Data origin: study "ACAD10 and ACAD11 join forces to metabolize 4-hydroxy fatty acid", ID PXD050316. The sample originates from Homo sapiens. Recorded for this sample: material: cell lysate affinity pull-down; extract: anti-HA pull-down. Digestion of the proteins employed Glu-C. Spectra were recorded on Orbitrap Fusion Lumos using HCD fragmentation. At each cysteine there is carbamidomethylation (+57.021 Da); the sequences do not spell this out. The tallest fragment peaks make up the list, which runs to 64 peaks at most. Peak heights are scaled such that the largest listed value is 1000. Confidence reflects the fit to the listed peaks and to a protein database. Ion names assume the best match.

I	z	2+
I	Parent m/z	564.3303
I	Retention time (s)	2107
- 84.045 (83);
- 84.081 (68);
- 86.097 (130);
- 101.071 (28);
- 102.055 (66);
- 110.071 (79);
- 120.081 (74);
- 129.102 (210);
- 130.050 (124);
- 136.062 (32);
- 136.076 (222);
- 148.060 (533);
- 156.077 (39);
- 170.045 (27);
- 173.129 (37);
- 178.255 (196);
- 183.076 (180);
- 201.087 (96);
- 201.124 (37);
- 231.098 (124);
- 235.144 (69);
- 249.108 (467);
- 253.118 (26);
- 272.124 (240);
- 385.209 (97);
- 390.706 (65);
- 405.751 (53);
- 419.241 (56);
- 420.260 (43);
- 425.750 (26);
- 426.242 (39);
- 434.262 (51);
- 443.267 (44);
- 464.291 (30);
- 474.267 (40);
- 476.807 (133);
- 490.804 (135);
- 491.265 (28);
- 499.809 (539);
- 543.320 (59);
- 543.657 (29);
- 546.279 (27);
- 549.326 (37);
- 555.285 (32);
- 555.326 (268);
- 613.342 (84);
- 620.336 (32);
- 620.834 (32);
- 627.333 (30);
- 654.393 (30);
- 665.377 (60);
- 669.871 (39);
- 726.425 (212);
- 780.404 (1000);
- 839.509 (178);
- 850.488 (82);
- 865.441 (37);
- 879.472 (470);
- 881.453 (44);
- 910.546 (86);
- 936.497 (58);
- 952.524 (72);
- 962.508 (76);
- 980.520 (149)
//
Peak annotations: 148.060 = y1 +E, 474.267 = y4 +RGL, 464.291 = y8^2+, 499.809 = y9^2+ +A, 130.050 = b1 +(ac)-S, 201.087 = b2 +A, 272.124 = b3 +A, 385.209 = b4 +L, 654.393 = b6 +LR, 405.751 = b7^2+ +R, 434.262 = b8^2+ +G, 490.804 = b9^2+ +L, 613.342 = y5-NH3, 726.425 = y6-NH3, 839.509 = y7-NH3, 420.260 = y7-NH3^2+, 910.546 = y8-NH3, 183.076 = b2-H2O, 850.488 = b8-NH3, 425.750 = b8-NH3^2+, 102.055 = a1, 555.326 = p-H2O^2+, 84.045 = immonium E-H2O, 86.097 = immonium L/I
Best hit: (ac)-SAALLRRGLE (almost certain)
Modifications: acetylation on the N-terminus
Calculated monoisotopic mass: 1126.6459 Da
Mass error: +0.2 ppm
Matched intensity: 44%
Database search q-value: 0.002
Observed mass: 1126.646 Da
Order not fixed by the main ion series: L5-R6